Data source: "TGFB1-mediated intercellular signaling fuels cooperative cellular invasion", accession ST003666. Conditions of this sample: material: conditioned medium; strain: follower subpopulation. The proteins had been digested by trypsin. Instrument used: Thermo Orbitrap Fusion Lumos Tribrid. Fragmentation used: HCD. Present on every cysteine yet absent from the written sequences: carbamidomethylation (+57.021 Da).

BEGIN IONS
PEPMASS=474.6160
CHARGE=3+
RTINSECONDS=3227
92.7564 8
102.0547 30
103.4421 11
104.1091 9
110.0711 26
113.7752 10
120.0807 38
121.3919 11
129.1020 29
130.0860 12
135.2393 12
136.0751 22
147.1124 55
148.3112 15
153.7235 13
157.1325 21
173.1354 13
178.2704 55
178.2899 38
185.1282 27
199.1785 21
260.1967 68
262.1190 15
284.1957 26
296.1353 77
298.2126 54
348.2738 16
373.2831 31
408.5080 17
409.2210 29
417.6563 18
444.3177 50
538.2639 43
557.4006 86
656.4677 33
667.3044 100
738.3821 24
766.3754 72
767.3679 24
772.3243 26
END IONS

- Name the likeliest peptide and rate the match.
  1. TGHLEEVVLALLK	99%

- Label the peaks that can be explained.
    147.11 y1
  260.20 y2
  373.28 y3
  444.32 y4
  557.40 y5
  656.47 y6
  296.14 b3
  409.22 b4
  538.26 b5
  667.30 b6
  766.38 b7
  129.10 y1-H2O
  130.09 y1-NH3
  738.38 a7
  157.13 int(LA-CO)
  185.13 int(LA)
  284.20 int(VLA)
  298.21 int(LAL)
  102.05 E immonium
  110.07 H immonium

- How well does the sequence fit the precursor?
  theoretical_mz=474.6169; error=-2.0 ppm.

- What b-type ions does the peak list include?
  b3, b4, b5, b6 and b7.

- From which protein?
  Annexin A1 (ANXA1, P04083), residues 101 to 113.

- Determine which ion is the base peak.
  The ion b6 accounts for m/z 667.3044: the first 6 residues (TGHLEE), charge 1+.